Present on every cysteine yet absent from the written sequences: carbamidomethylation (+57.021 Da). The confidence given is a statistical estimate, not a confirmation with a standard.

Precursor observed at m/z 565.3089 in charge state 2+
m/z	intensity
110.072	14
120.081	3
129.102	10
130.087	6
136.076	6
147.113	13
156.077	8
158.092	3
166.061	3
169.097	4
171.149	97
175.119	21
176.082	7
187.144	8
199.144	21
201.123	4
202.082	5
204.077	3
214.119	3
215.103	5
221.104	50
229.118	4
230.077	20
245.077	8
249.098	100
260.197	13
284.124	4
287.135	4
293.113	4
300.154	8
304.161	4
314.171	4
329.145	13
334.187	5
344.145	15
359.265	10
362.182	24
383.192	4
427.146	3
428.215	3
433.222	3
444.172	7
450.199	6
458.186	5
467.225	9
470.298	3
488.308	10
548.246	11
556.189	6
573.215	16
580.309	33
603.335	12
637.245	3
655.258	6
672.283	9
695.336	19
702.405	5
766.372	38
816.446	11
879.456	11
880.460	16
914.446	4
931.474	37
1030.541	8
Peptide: VVDNVDEVLK (99%)
PTMs: none | Molecular formula: C49H84N12O18 | Calculated mass: 1128.6027 Da | Mass error: +0.5 ppm | Share of listed intensity explained: 37% | Bond coverage: 9 of 9 | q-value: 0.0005 | Observed mass: 1128.603 Da
Assigned peaks: y1-18 129.102, y1-17 130.087, y1 147.113, a2 171.149, b2 199.144, y2 260.197, b3 314.171, int. VDN 329.145, int. VDE 344.145, y3 359.265, b4 428.215, int. DNVD 444.172, int. NVDE 458.186, y4-18 470.298, y4 488.308, y5 603.335, y6 702.405, y7 816.446, y8-17 914.446, y8 931.474, y9 1030.541

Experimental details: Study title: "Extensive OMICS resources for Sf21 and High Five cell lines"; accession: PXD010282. Species listed for the study: Spodoptera frugiperda and Trichoplusia ni. Sample details: strain: Sf21; material: cells; extract: tryptic peptides, high pH reversed-phase prefractionated; method: MaxQuant Andromeda peak list, HCD FTMS. The peptides come from proteins digested with trypsin. Fragments with a clear isotope pattern were recalculated as singly charged ions.